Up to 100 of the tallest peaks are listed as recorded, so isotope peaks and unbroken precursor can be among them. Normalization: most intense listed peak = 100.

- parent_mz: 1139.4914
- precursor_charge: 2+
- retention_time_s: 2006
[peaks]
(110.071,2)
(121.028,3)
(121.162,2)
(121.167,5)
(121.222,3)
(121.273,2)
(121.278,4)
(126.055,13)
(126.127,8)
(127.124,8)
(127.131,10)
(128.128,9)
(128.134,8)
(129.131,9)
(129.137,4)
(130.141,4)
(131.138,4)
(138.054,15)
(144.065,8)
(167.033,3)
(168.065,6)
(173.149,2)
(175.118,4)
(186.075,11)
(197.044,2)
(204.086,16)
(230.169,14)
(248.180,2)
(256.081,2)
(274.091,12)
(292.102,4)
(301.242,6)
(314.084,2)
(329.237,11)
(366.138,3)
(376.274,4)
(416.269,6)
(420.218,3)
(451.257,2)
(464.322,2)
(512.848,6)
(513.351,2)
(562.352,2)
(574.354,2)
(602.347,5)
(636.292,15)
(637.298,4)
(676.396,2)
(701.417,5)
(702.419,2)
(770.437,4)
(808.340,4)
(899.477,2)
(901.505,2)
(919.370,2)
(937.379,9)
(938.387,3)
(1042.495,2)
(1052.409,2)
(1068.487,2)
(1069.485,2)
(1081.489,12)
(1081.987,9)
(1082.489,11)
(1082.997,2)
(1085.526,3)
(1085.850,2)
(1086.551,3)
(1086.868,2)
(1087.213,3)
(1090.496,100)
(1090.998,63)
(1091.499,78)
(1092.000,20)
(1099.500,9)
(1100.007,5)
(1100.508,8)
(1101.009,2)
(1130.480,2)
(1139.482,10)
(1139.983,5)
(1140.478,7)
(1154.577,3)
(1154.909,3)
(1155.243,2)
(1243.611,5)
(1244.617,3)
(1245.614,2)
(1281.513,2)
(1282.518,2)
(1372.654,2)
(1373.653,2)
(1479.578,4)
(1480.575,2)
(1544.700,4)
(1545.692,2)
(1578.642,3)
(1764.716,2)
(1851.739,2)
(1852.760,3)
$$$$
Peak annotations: 126.13 reporter, 127.12 reporter, 127.13 reporter, 128.13 reporter, 128.13 reporter, 129.13 reporter, 129.14 reporter, 130.14 reporter, 131.14 reporter, 175.12 y(1), 230.17 whole tag, 301.24 a(1), 329.24 b(1), 416.27 b(2), 420.22 y(4), 574.35 a(3), 602.35 b(3), 636.29 y(6), 637.30 y(6) isotope, 701.42 b(4), 702.42 b(4) isotope, 770.44 b(5)-H3PO4, 808.34 y(8), 899.48 b(6)-H3PO4, 919.37 y(9)-H2O, 937.38 y(9), 938.39 y(9) isotope, 1052.41 y(10), 1090.50 parent-H3PO4++, 1091.00 parent-H3PO4++ isotope, 1091.50 parent-H3PO4++ 2nd isotope, 1092.00 parent-H3PO4++ 3rd isotope, 1130.48 parent-H2O++, 1139.48 parent++, 1139.98 parent++ isotope, 1140.48 parent++ 2nd isotope, 1243.61 b(9)-H3PO4, 1244.62 b(9)-H3PO4 isotope, 1245.61 b(9)-H3PO4 2nd isotope, 1281.51 y(12), 1282.52 y(12) isotope, 1372.65 b(10)-H3PO4, 1373.65 b(10)-H3PO4 isotope, 1479.58 y(14)-H3PO4, 1480.58 y(14)-H3PO4 isotope, 1544.70 b(12)-H3PO4, 1545.69 b(12)-H3PO4 isotope, 1578.64 y(15)-H3PO4, 1764.72 y(16)-H3PO4, 1851.74 y(17)-H3PO4
Potential peptides:
1) (+229.16)-VSWVS(+79.97)ETQDEGDSETSGR (prob. 0.99)
PTMs: a TMT 6/10/11-plex tag on the N-terminus and phosphorylation on S5
Explained intensity: 69%
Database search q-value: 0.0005
Source protein: non-specific serine/threonine protein kinase (mast3a, A0A8M9PPY9)
Position in protein: 1319-1336
Measured neutral mass: 2276.968 Da
Residues whose order the peaks leave open: S5-E6, T7-Q8, G11-D12, S13-E14, T15-G17

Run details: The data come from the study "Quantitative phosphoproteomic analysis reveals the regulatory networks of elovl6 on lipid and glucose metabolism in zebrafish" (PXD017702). Species of origin: Danio rerio. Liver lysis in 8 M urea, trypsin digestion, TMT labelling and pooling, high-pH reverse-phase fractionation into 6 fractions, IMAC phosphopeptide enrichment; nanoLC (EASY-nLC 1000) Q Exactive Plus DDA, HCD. Conditions of this sample: material: liver; extract: IMAC phosphopeptide enrichment; tmt mix: wild type and elovl6 knockout livers. Digest: trypsin. MS/MS on Q Exactive Plus, fragmentation by HCD.